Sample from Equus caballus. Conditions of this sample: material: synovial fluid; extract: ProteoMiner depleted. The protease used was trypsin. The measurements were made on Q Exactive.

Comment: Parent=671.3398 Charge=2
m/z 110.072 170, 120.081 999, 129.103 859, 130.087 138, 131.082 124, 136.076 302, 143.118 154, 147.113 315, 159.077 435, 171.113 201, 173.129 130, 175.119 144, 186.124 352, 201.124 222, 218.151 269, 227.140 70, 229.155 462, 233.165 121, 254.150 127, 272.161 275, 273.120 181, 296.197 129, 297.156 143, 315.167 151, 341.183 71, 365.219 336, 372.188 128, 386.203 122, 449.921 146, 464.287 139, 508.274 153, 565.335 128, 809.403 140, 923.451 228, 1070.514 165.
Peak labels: 147.11 y1 +K | 218.15 y2 +A | 365.22 y3 +F | 464.29 y4 +V | 565.34 y5 +T | 809.40 y7 +DE | 923.45 y8 +N | 1070.51 y9 +F | 159.08 b2 +TG | 272.16 b3 +L | 129.10 y1-H2O | 130.09 y1-NH3 | 201.12 y2-NH3 | 254.15 b3-H2O | 131.08 a2 | 143.12 internal-GL-CO | 171.11 internal-GL | 120.08 F immonium
Proposed sequence: TGLFNDETVFAK (prob. 99%)
PTMs: none
Formula: C61H92N14O20
Matched intensity: 64%
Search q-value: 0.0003
Species: Equus caballus
Observed mass: 1340.665 Da